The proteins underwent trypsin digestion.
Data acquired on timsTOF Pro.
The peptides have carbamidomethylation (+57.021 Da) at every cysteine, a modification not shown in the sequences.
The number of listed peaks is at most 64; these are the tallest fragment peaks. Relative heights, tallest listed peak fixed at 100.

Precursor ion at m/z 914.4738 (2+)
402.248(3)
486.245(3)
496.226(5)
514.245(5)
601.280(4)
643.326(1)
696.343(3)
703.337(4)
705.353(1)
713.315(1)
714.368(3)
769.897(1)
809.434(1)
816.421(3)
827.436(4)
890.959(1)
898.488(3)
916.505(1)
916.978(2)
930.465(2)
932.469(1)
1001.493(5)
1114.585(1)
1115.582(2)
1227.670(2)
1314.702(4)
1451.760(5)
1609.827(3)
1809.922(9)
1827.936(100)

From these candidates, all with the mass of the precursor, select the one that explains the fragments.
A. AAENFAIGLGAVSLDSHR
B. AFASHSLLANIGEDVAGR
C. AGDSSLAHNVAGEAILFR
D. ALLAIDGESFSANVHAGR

Which one? B, AFASHSLLANIGEDVAGR. Matched b and y ions: 3 for A, 16 for B, 0 for C and 0 for D.

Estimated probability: 99%
Assignments: 402.248 y4, 703.337 y7, 816.421 y8, 930.465 y9, 1001.493 y10, 1114.585 y11, 1227.670 y12, 1314.702 y13, 1451.760 y14, 769.897 y15²⁺, 1609.827 y16, 514.245 b5, 601.280 b6, 714.368 b7, 827.436 b8, 898.488 b9, 496.226 b5-H2O, 696.343 b7-H2O, 809.434 b8-H2O, 486.245 a5, 1827.936 precursor